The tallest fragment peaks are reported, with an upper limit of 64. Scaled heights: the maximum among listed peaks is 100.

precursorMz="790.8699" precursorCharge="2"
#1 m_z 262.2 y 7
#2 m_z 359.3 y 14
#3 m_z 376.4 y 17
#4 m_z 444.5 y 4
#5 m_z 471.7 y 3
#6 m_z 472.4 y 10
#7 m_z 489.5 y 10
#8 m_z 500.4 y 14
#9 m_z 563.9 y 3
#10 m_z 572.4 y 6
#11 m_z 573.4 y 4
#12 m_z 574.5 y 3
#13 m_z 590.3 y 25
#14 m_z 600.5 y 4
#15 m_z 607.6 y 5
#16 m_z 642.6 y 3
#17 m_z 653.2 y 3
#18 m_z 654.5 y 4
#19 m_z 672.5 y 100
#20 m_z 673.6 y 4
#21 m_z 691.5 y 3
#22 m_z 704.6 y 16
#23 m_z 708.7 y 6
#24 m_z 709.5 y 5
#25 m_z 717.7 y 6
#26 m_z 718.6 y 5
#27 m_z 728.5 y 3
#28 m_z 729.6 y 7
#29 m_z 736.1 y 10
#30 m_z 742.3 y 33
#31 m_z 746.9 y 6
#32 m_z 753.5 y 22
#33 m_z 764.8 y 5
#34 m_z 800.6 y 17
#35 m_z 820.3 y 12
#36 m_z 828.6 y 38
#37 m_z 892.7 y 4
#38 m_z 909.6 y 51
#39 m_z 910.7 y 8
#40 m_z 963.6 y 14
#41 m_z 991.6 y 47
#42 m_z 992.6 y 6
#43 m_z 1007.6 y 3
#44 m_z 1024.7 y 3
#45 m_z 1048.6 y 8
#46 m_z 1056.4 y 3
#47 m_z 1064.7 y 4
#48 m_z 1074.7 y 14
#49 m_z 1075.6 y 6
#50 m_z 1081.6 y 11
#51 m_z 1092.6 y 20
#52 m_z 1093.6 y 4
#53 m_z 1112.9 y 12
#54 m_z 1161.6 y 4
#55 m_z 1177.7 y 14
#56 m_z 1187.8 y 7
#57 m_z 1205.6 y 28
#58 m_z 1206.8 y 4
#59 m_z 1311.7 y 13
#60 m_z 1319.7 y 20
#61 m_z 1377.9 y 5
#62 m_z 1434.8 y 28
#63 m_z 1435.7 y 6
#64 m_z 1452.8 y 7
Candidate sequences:
#1 LRTEGDGVYTLNNE [90%]
Elemental formula: C66H105N19O26; Monoisotopic mass: 1579.7478 Da; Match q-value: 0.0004; Taxon: Homo sapiens; Neutral mass: 1579.725 Da
Interpreted peaks: 262.2 -> y2 | 376.4 -> y3 | 472.4 -> a4 | 489.5 -> y4 | 500.4 -> b4 | 572.4 -> y5-H2O | 590.3 -> y5 | 654.5 -> b6-H2O | 672.5 -> b6 | 673.6 -> b6 M+1 | 753.5 -> y6 | 800.6 -> a8 | 828.6 -> b8 | 909.6 -> y8 | 910.7 -> y8 M+1 | 963.6 -> a9 | 991.6 -> b9 | 992.6 -> b9 M+1 | 1007.6 -> y9-NH3 | 1074.7 -> b10-H2O | 1081.6 -> y10 | 1092.6 -> b10 | 1093.6 -> b10 M+1 | 1177.7 -> a11 | 1187.8 -> b11-H2O | 1205.6 -> b11 | 1206.8 -> b11 M+1 | 1311.7 -> y12 | 1319.7 -> b12

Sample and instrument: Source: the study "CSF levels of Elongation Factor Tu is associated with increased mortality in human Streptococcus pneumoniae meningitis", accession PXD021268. In terms of species, the sample is from Homo sapiens. Proteins were proteolysed with trypsin. Instrument: LTQ Orbitrap (fragmentation by CID). MS2 resolution: low (0.5 m/z tolerance).